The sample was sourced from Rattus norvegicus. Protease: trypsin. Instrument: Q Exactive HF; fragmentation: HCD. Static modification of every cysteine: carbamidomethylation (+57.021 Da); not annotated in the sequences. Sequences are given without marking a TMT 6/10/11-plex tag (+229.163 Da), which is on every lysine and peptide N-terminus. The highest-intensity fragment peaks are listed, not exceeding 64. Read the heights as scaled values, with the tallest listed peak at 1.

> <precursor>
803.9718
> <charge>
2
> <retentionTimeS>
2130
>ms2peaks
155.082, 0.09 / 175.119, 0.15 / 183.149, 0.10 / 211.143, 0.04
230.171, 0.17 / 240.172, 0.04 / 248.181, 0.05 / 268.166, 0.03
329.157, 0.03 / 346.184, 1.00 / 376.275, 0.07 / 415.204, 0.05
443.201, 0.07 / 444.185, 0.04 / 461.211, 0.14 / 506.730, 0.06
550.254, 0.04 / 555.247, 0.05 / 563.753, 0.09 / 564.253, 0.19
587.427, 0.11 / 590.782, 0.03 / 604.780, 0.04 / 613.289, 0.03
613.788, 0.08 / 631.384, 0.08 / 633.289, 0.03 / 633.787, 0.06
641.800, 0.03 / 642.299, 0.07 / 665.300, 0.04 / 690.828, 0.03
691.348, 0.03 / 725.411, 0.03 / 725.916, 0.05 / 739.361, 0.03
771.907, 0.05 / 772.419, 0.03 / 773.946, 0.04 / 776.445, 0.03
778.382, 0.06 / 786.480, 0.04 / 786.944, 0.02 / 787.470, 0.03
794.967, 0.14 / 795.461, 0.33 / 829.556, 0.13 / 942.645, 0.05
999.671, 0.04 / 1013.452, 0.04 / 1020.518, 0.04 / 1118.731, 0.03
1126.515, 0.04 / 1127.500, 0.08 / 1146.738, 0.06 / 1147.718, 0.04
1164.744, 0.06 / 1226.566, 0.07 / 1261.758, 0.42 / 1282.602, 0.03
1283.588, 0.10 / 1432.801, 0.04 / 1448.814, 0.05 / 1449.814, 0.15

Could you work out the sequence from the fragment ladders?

The precursor sits at m/z 803.9718 with charge 2+, so the neutral mass is 1605.929 Da.

y ladder, read from the C-terminal end, beginning with water plus a proton (19.018):
y1 175.119: +156.101 = R
y3 346.184: +171.065 = possibly G + N
y4 461.211: +115.027 = tentatively D
y6 665.300: +204.089 = possibly F + G
y7 778.382: +113.082 = L/I
y9 1020.518: +242.136 = possibly E + L/I
End of the y ladder to MH+: 586.42 = K(+229.16) with the terminal +229.16

b series (read from the N-terminus; start 1.007, a proton):
b1 587.427: +586.420 = K(+229.16) with the terminal +229.16
b3 829.556: +242.129 = possibly E + L/I
b4 942.645: +113.089 = L/I
b5 999.671: +57.026 = G
b6 1146.738: +147.067 = F
b7 1261.758: +115.020 = tentatively D
Subtract the last b ion from the whole peptide (MH+, less water): 327.17 = an unresolved gap

Result: K[242.129 Da]LGF[115.020 Da][171.065 Da]R, incomplete where a mass is shown. Mass does not tell L from I, so L stands for either.

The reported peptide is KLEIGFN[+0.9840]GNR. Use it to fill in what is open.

242.129: LE, 242.127 by calculation
115.020: N[+0.9840], 115.027 by calculation
171.065: GN, 171.064 by calculation
Total: 1605.924 Da calculated, 1605.929 Da from the precursor.

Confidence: 99%
Peak annotations: 175.119 -> y(1); 230.171 -> whole tag; 329.157 -> y(3)-NH3; 346.184 -> y(3); 443.201 -> y(4)-H2O; 444.185 -> y(4)-NH3; 461.211 -> y(4); 587.427 -> b(1); 631.384 -> b(7)²⁺; 665.300 -> y(6); 778.382 -> y(7); 794.967 -> precursor-H2O²⁺; 795.461 -> precursor-NH3²⁺; 829.556 -> b(3); 942.645 -> b(4); 999.671 -> b(5); 1020.518 -> y(9); 1118.731 -> a(6); 1146.738 -> b(6); 1261.758 -> b(7); 1432.801 -> b(9)